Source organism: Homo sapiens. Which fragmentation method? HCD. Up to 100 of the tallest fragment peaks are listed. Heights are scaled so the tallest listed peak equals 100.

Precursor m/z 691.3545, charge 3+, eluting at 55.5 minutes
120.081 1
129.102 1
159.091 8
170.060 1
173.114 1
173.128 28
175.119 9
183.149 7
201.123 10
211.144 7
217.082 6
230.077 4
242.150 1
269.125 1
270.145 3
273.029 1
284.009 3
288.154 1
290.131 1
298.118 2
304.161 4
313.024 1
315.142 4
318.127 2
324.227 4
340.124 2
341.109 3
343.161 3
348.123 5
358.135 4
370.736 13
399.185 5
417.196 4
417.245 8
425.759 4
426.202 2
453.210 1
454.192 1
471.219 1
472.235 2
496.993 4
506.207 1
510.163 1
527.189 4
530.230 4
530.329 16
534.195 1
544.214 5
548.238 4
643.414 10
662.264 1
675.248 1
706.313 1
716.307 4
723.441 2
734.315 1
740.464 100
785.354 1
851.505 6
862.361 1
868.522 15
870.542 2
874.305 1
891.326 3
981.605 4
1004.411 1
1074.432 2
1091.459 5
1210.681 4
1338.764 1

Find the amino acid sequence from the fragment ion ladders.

The precursor ion at m/z 691.3545 carries charge 3+, so its neutral mass is 2071.042 Da.

The y series is read from the C-terminus and starts from water plus a proton (19.018):
y1 175.119: +156.101 = R
y2 304.161: +129.042 = E
y3 417.245: +113.084 = L/I
y4 530.329: +113.084 = L/I
y5 643.414: +113.085 = L/I
y6 740.464: +97.050 = P
y7 868.522: +128.058 = Q
y8 981.605: +113.083 = L/I
y10 1210.681: +229.076 = a gap that fits D + N (order open)
Last y ion to whole peptide (MH+): 861.37 = an unresolved gap

Take a proton (1.007) as the start and read the b series from the N-terminus:
b2 201.123: +200.116 = a gap that fits L/I + S, or T + V (order open)
b3 288.154: +87.031 = S
b4 417.196: +129.042 = E
b5 548.238: +131.042 = M
b6 734.315: +186.077 = W

From b 734.315, y 1210.681 and the neutral mass: 128.06 = Q

These steps get as far as (200.116 Da)SEMWQ(229.076 Da)LQPLLLER, leaving the gaps open. I and L are not distinguished.

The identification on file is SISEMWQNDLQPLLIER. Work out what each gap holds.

Gap 200.116 -> SI (200.116)
Gap 229.076 -> ND (229.070)
The peptide's calculated mass is 2071.041 Da.

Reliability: firm, 99%
Ions assigned: imm(W) at 159.091, a2 at 173.128, y1 at 175.119, int. PL-CO at 183.149, b2 at 201.123, int. PL at 211.144, int. SE at 217.082, int. ND at 230.077, int. LQ at 242.150, b3-H2O at 270.145, b3 at 288.154, int. MW-CO at 290.131, y2 at 304.161, int. WQ at 315.142, int. MW at 318.127, int. PLL at 324.227, int. NDL at 343.161, int. SEM at 348.123, int. QND at 358.135, y6++ at 370.736, b4-H2O at 399.185, b4 at 417.196, y3 at 417.245, y7-H2O++ at 425.759, int. QNDL at 471.219, b5-H2O at 530.230, y4 at 530.329, int. WQND at 544.214, b5 at 548.238, y5 at 643.414, b6-H2O at 716.307, y6-NH3 at 723.441, b6 at 734.315, y6 at 740.464, y7-NH3 at 851.505, y7 at 868.522, y8 at 981.605, y10 at 1210.681